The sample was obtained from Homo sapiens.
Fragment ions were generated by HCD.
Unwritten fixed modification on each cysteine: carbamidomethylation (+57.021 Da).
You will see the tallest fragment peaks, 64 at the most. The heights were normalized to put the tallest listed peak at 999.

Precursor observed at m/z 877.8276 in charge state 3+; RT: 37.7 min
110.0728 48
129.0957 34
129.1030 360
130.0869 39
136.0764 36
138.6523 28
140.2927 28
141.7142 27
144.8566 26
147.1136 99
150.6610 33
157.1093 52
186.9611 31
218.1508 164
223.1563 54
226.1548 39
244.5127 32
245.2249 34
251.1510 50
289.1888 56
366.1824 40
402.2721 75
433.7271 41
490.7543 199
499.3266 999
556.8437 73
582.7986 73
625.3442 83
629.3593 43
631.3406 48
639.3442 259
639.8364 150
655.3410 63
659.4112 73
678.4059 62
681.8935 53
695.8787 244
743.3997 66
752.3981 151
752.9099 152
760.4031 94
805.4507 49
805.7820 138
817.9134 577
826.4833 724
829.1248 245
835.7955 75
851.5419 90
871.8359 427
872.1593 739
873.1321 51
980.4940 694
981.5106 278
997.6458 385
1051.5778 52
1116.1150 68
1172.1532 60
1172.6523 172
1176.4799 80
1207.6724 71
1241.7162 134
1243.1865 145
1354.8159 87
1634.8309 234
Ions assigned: 129.1030 -> y1-H2O; 130.0869 -> y1-NH3; 147.1136 -> y1; 218.1508 -> y2; 226.1548 -> internal KP; 289.1888 -> y3; 402.2721 -> y4; 490.7543 -> b8++; 499.3266 -> y9++; 556.8437 -> y10++; 582.7986 -> b10++; 639.3442 -> b11++; 659.4112 -> y6; 695.8787 -> b12++; 760.4031 -> b13++; 817.9134 -> b14++; 826.4833 -> y15++; 871.8359 -> precursor-H2O+++; 872.1593 -> precursor-NH3+++; 980.4940 -> b8; 997.6458 -> y9; 1172.1532 -> b20++; 1207.6724 -> b21++; 1241.7162 -> y11; 1243.1865 -> b22++; 1354.8159 -> y12; 1634.8309 -> b14
ID: RPWAKPEDPSLLEDPKIKEIAAK
Certainty: 99%
Chemical formula: C120H195N31O35; Bond coverage: 11 of 22